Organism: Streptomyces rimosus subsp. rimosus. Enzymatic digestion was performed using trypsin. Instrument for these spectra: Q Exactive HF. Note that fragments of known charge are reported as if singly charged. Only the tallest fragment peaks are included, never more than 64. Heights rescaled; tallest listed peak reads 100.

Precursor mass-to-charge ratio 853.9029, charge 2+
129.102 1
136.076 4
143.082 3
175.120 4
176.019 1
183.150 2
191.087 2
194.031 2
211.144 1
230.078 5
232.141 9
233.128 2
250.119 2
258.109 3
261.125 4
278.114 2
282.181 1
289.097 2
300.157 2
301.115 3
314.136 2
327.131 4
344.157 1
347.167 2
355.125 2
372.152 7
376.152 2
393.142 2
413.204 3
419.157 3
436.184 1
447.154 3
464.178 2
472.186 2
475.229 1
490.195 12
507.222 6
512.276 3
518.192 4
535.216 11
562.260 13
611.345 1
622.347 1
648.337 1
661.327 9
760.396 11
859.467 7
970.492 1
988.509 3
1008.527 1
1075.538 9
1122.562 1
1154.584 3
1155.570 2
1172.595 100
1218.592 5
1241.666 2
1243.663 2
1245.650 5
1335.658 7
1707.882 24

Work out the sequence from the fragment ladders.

Taking the precursor at m/z 853.9029 with its charge of 2+, we get a neutral mass of 1705.791 Da.

Beginning at water plus a proton (19.018), read the y ions from the C-terminus:
y1 175.120: +156.102 = R
y2 232.141: +57.021 = G
y3 347.167: +115.026 = D
y4 475.229: +128.062 = Q
y5 562.260: +87.031 = S
y6 661.327: +99.067 = V
y7 760.396: +99.069 = V
y8 859.467: +99.071 = V
y9 988.509: +129.042 = E
y10 1075.538: +87.029 = S
y11 1172.595: +97.057 = P
y12 1335.658: +163.063 = Y
MH+ - last y ion: 371.14 = a gap (residues unknown)

The b ions, taken from the N-terminus, build up from a proton (1.007):
b2 143.082: +142.075 = perhaps A + A
b3 258.109: +115.027 = D
b4 372.152: +114.043 = N
b5 535.216: +163.064 = Y

The steps fix [142.075]DNYPSEVVVSQDGR, where a mass stands for residues that they leave open.

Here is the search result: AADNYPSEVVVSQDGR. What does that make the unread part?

AA weighs 142.074, for the gap of 142.075.
Whole peptide: calculated 1705.791 Da, measured 1705.791.

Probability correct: 0.99
Marked peaks: y11 = 1172.595; y5 = 562.260; internal DNYP = 490.195; b5 = 535.216; y7 = 760.396; y6 = 661.327; y2 = 232.141; y10 = 1075.538; y12 = 1335.658; y8 = 859.467; b4 = 372.152; a5 = 507.222; internal DN = 230.078; b5-17 = 518.192; y1 = 175.120; internal YP = 261.125; immonium Y = 136.076; y9 = 988.509; b2 = 143.082; internal PSEV = 413.204; y11-18 = 1154.584; b3 = 258.109; internal PSEVV = 512.276; internal ADN = 301.115; internal DNY = 393.142; internal ADNY = 464.178; internal YP-28 = 233.128; internal PSE = 314.136; b4-17 = 355.125; internal NY-28 = 250.119; y11-17 = 1155.570; internal NY = 278.114; y3 = 347.167; internal PSEVVV = 611.345; y9-18 = 970.492; a4 = 344.157; y4 = 475.229